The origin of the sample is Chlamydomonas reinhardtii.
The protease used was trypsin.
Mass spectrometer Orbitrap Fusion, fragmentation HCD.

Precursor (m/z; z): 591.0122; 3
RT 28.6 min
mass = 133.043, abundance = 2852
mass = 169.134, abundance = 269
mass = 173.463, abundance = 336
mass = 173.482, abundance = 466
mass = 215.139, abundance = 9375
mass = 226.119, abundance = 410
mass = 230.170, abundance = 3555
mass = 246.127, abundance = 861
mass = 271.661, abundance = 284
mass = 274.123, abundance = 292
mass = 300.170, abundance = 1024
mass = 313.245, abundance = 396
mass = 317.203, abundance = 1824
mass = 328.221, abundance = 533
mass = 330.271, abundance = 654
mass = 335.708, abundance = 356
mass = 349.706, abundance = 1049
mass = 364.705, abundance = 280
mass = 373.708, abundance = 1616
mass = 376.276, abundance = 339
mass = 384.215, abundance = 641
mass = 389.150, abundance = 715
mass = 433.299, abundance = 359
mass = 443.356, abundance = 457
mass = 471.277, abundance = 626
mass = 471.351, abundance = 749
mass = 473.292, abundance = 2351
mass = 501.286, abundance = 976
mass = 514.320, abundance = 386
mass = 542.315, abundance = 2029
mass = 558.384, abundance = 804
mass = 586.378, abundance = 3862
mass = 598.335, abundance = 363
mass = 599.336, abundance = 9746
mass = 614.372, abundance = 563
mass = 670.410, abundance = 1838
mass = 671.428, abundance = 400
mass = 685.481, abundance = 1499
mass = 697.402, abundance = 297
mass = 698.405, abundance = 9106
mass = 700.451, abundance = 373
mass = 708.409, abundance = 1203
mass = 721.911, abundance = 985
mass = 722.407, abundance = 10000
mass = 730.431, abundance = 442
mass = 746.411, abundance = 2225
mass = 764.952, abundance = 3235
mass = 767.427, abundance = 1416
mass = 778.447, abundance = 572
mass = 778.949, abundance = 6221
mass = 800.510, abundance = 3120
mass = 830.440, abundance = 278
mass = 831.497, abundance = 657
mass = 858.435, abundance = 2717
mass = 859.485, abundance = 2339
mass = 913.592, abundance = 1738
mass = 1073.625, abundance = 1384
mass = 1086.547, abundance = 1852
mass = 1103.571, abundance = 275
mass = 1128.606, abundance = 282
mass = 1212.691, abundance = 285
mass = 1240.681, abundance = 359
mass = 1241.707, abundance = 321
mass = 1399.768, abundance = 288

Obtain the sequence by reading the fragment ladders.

The precursor is at m/z 591.0122, its charge is 3+, and its neutral mass is 1770.015 Da.

Stepping through the y ions from the C-terminus, beginning from water plus a proton (19.018):
y2 215.139: +196.121 = possibly P + V (order not shown)
y3 328.221: +113.082 = L/I
y4 685.481: +357.260 = K(+229.16)
y5 800.510: +115.029 = D
y6 913.592: +113.082 = L/I
y7 1073.625: +160.033 = C(+57.02)
Remainder from the last y ion to MH+: 697.40 = an unassigned stretch

Reading from the N-terminal end, the b series starts at a proton (1.007):
b1 317.203: +316.196 = S with the terminal +229.16
b3 471.277: +154.074 = possibly G + P (order not shown)
b4 542.315: +71.038 = A
b5 599.336: +57.021 = G
b6 698.405: +99.069 = V
b7 858.435: +160.030 = C(+57.02)
b9 1086.547: +228.112 = possibly D + L/I, or E + V, or M + P (order not shown)

Together the steps give [+229.1629]-S{154.074}AGVC[+57.0215]LDK[+229.1629]L{196.121}, with each open stretch written as its mass. Leu and Ile weigh the same, so both are written L.

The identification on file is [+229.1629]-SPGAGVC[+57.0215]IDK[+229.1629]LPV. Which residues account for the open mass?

154.074: PG, 154.074 by calculation
196.121: PV, 196.121 by calculation
The whole peptide comes to 1770.012 Da, against 1770.015 measured.

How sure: almost certain
Peaks accounted for: y2 = 215.139, y3 = 328.221, y4 = 685.481, y5 = 800.510, y6 = 913.592, y7 = 1073.625, b1 = 317.203, b3 = 471.277, b4 = 542.315, b5 = 599.336, b6 = 698.405, b7 = 858.435, b9 = 1086.547, b10++ = 722.407, b11++ = 778.949, y9-NH3 = 1212.691, a4 = 514.320, a6 = 670.410, a7 = 830.440, internal PGA = 226.119, internal C[+57.0215]I-CO = 246.127, internal C[+57.0215]I = 274.123, internal C[+57.0215]ID = 389.150, internal K[+229.1629]L-CO = 443.356, internal K[+229.1629]L = 471.351, internal DK[+229.1629] = 473.292, internal IDK[+229.1629] = 586.378, internal C[+57.0215]IDK[+229.1629] = 746.411, immonium C(cam) = 133.043, intact tag = 230.170